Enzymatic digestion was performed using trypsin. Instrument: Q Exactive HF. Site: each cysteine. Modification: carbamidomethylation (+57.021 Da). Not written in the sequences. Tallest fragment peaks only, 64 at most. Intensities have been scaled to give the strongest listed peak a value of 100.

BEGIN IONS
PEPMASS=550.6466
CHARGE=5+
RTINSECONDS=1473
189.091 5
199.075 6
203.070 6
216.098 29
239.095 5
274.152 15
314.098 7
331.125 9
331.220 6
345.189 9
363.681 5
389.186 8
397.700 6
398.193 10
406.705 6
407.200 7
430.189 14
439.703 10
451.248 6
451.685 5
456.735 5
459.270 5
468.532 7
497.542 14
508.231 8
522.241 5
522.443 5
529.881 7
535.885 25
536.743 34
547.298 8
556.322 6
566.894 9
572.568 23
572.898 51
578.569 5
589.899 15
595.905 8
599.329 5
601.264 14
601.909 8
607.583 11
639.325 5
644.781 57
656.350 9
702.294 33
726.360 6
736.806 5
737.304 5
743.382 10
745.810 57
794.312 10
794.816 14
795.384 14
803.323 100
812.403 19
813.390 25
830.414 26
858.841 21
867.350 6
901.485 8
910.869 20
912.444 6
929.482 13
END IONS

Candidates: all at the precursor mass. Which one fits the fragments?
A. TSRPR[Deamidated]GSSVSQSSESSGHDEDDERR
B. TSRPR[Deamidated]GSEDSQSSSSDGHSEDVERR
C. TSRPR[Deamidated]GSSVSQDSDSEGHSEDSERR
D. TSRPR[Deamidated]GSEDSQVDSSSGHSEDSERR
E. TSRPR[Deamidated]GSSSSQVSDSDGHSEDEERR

Choose C, TSRPR[Deamidated]GSSVSQDSDSEGHSEDSERR.

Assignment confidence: 85%
Assignments: y14^2+ at 803.32, y11^2+ at 644.78, y13^2+ at 745.81, y9^2+ at 536.74, y12^2+ at 702.29, internal SQ at 216.10, b8 at 830.41, b8-17 at 813.39, y14^3+ at 535.89, y15-17^2+ at 858.84, y16^2+ at 910.87, b8-18 at 812.40, y4^2+ at 274.15, y13^3+ at 497.54, y14-17^2+ at 794.82, y11^3+ at 430.19, y10^2+ at 601.26, b9 at 929.48, y16^3+ at 607.58, y14-18^2+ at 794.31, y7^2+ at 439.70, b7 at 743.38, b3 at 345.19, internal SQD at 331.13, b6 at 656.35, y8^2+ at 508.23, y4 at 547.30, a9 at 901.49, b8-17^2+ at 407.20, y12^3+ at 468.53, y15^2+ at 867.35, b8-18^2+ at 406.71, b7-17 at 726.36, y2 at 331.22, b6-17 at 639.33, b7-17^2+ at 363.68, b9-17^2+ at 456.74, y13-17^2+ at 737.30, y13-18^2+ at 736.81, y15^3+ at 578.57, b5 at 599.33